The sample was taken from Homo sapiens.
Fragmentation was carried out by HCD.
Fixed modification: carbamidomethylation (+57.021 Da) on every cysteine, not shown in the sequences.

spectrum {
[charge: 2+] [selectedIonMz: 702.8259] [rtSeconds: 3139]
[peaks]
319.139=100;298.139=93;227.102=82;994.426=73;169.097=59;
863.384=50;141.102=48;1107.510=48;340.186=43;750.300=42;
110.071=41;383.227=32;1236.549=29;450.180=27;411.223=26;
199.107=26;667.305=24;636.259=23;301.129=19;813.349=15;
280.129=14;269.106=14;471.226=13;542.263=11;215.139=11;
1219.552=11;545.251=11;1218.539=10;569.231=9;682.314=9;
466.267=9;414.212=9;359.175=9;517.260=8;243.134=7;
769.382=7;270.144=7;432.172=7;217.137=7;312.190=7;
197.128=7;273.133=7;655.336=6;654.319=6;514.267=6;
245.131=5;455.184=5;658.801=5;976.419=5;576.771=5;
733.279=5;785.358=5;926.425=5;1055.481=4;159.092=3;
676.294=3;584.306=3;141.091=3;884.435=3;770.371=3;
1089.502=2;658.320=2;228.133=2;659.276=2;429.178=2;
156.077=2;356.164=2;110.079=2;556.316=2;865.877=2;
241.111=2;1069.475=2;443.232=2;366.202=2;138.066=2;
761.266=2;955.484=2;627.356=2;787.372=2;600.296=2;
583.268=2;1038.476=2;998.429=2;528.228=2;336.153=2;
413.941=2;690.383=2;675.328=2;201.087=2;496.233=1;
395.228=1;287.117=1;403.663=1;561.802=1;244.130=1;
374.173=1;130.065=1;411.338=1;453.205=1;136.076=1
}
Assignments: 319.139 (y2 +HY) | 450.180 (y3 +M) | 636.259 (y4 +W) | 750.300 (y5 +N) | 863.384 (y6 +L) | 994.426 (y7 +M) | 1107.510 (y8 +I) | 1236.549 (y9 +E) | 667.305 (y10++ +P) | 169.097 (b2 +AP) | 298.139 (b3 +E) | 411.223 (b4 +I) | 542.263 (b5 +M) | 769.382 (b7 +LN) | 301.129 (y2-H2O) | 432.172 (y3-H2O) | 733.279 (y5-NH3) | 1218.539 (y9-H2O) | 280.129 (b3-H2O) | 1069.475 (b9-NH3) | 141.102 (a2) | 270.144 (a3) | 383.227 (a4) | 514.267 (a5) | 199.107 (int PE-CO) | 215.139 (int EI-CO) | 217.137 (int IM-CO) | 227.102 (int PE) | 228.133 (int LN) | 241.111 (int MH-CO) | 243.134 (int EI) | 245.131 (int IM) | 269.106 (int MH) | 340.186 (int PEI) | 356.164 (int EIM-H2O) | 359.175 (int MLN) | 374.173 (int EIM) | 414.212 (int LNW) | 455.184 (int WMH) | 471.226 (int PEIM) | 545.251 (int MLNW) | 569.231 (int NWMH) | 584.306 (int PEIML) | 110.071 (Imm-H) | 136.076 (Imm-Y) | 159.092 (Imm-W) | 1219.552 (y9-H2O iso1)
Candidate: APEIMLNWMHY
Probability correct: 99%
Error: +0.5 ppm | Explained intensity: 86% | Order taken from the database: H10-Y11